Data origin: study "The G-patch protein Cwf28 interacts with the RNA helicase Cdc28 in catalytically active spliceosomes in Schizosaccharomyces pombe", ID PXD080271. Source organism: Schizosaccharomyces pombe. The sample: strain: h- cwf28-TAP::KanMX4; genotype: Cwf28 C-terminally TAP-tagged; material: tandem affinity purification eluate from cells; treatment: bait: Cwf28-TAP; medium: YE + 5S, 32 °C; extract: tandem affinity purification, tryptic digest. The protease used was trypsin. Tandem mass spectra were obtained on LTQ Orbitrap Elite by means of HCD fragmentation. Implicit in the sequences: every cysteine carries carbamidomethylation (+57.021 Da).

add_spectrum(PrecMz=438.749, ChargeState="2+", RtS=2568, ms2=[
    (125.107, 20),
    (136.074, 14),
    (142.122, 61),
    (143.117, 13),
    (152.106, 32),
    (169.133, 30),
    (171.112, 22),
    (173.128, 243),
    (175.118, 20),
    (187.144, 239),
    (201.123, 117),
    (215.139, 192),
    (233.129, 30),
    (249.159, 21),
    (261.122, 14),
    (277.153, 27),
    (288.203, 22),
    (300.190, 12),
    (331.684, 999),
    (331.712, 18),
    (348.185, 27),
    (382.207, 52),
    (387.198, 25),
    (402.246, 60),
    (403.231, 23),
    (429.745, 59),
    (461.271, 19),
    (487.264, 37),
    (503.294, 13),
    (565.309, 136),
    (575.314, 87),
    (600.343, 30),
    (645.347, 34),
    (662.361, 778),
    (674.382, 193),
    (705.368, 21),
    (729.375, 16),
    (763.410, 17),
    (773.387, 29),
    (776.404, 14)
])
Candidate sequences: {"LTPYNIR": "firm, 99%"}
Chemical formula: C40H65N11O11
Calculated mass: 875.4865 Da
Matched intensity: 69%
Cleavages seen: 6 of 6
Ion assignments: 175.118 [y1] | 288.203 [y2] | 402.246 [y3] | 565.309 [y4] | 662.361 [y5] | 331.684 [y5++] | 763.410 [y6] | 382.207 [y6++] | 215.139 [b2] | 187.144 [a2] | 429.745 [precursor-H2O++] | 233.129 [PY-CO internal] | 261.122 [PY internal] | 136.074 [imm(Y)]